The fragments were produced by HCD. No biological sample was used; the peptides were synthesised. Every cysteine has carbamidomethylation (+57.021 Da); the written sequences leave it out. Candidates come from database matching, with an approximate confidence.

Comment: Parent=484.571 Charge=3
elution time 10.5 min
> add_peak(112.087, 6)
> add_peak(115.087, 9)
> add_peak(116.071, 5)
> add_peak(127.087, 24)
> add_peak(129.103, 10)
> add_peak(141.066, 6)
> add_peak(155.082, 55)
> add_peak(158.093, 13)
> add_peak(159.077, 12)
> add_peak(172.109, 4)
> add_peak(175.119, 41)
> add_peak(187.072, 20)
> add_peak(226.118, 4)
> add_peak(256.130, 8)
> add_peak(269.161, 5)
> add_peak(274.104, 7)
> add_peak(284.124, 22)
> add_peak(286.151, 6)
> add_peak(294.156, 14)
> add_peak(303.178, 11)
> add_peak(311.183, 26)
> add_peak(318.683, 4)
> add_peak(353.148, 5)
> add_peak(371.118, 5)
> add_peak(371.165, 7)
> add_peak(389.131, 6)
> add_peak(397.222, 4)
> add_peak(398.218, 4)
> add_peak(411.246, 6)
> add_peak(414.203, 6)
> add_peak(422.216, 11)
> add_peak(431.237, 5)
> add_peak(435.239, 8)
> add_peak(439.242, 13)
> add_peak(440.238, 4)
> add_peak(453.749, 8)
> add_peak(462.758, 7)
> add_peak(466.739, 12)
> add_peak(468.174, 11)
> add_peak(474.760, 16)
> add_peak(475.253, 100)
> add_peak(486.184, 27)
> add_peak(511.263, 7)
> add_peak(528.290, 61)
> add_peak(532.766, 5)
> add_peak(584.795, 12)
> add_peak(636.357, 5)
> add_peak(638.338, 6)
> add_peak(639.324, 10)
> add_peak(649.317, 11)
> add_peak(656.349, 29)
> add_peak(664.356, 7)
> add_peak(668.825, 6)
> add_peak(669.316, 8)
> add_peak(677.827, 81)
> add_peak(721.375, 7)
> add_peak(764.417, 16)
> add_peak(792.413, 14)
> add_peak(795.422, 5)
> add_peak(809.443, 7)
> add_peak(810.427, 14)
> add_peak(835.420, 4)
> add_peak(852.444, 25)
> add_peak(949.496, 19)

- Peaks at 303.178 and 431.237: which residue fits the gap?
  A gap of 128.059 fits glutamine (Q), residue mass 128.059.

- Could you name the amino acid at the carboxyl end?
  R, that is, arginine.

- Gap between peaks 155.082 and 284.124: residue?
  Gap 129.042: glutamate (E), residue mass 129.043.

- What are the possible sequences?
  {"PGESDPGRQPQGAR": "firm"}

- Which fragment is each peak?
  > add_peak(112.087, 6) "imm(R-NH3)"
> add_peak(115.087, 9) "unassigned"
> add_peak(116.071, 5) "unassigned"
> add_peak(127.087, 24) "a2"
> add_peak(129.103, 10) "unassigned"
> add_peak(141.066, 6) "unassigned"
> add_peak(155.082, 55) "b2"
> add_peak(158.093, 13) "y1-NH3"
> add_peak(159.077, 12) "int. GE-CO"
> add_peak(172.109, 4) "unassigned"
> add_peak(175.119, 41) "y1"
> add_peak(187.072, 20) "int. GE"
> add_peak(226.118, 4) "int. QP"
> add_peak(256.130, 8) "a3"
> add_peak(269.161, 5) "unassigned"
> add_peak(274.104, 7) "int. GES"
> add_peak(284.124, 22) "b3"
> add_peak(286.151, 6) "y3-NH3"
> add_peak(294.156, 14) "unassigned"
> add_peak(303.178, 11) "y3"
> add_peak(311.183, 26) "int. PGR"
> add_peak(318.683, 4) "unassigned"
> add_peak(353.148, 5) "b4-H2O"
> add_peak(371.118, 5) "unassigned"
> add_peak(371.165, 7) "unassigned"
> add_peak(389.131, 6) "int. GESD"
> add_peak(397.222, 4) "unassigned"
> add_peak(398.218, 4) "y7-NH3 2+"
> add_peak(411.246, 6) "unassigned"
> add_peak(414.203, 6) "unassigned"
> add_peak(422.216, 11) "unassigned"
> add_peak(431.237, 5) "y4"
> add_peak(435.239, 8) "y8 2+"
> add_peak(439.242, 13) "int. PGRQ"
> add_peak(440.238, 4) "unassigned"
> add_peak(453.749, 8) "unassigned"
> add_peak(462.758, 7) "unassigned"
> add_peak(466.739, 12) "unassigned"
> add_peak(468.174, 11) "b5-H2O"
> add_peak(474.760, 16) "unassigned"
> add_peak(475.253, 100) "y9-NH3 2+"
> add_peak(486.184, 27) "b5"
> add_peak(511.263, 7) "y5-NH3"
> add_peak(528.290, 61) "y5"
> add_peak(532.766, 5) "y10-NH3 2+"
> add_peak(584.795, 12) "y11 2+"
> add_peak(636.357, 5) "unassigned"
> add_peak(638.338, 6) "unassigned"
> add_peak(639.324, 10) "y6-NH3"
> add_peak(649.317, 11) "y12 2+"
> add_peak(656.349, 29) "y6"
> add_peak(664.356, 7) "int. PGRQPQ"
> add_peak(668.825, 6) "y13-H2O 2+"
> add_peak(669.316, 8) "y13-NH3 2+"
> add_peak(677.827, 81) "y13 2+"
> add_peak(721.375, 7) "unassigned"
> add_peak(764.417, 16) "unassigned"
> add_peak(792.413, 14) "unassigned"
> add_peak(795.422, 5) "y7-NH3"
> add_peak(809.443, 7) "unassigned"
> add_peak(810.427, 14) "unassigned"
> add_peak(835.420, 4) "unassigned"
> add_peak(852.444, 25) "y8-NH3"
> add_peak(949.496, 19) "y9-NH3"

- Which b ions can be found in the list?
  b2, b3 and b5.

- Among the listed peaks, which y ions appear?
  y1, y3, y4, y5, y6, y8, y11, y12 and y13.

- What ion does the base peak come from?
  m/z 475.253 is y9-NH3 2+: the last 9 residues (PGRQPQGAR), charge 2+ after loss of ammonia.